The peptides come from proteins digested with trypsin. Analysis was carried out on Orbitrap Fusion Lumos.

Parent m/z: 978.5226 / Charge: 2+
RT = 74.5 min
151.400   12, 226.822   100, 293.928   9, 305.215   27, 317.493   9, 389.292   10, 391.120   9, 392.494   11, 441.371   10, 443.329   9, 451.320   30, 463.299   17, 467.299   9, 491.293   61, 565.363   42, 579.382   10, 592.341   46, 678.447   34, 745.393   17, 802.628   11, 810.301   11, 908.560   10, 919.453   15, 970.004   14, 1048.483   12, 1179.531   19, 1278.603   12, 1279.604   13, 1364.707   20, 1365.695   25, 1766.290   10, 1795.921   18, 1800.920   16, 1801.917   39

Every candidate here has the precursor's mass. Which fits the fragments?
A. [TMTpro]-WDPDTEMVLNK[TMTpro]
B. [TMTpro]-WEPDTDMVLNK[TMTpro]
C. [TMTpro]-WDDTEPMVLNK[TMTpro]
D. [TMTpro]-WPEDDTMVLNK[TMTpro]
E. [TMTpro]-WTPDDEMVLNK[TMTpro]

E

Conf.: secure
Marked peaks: b1 491.293; b2 592.341; y2 565.363; y3 678.447; y1 451.320; tag ion 305.215; y9 1364.707; b7 1179.531; a1 463.299; b5 919.453; prec-NH3²⁺ 970.004; b8 isotope 1279.604; b8 1278.603; b6 1048.483; y5 908.560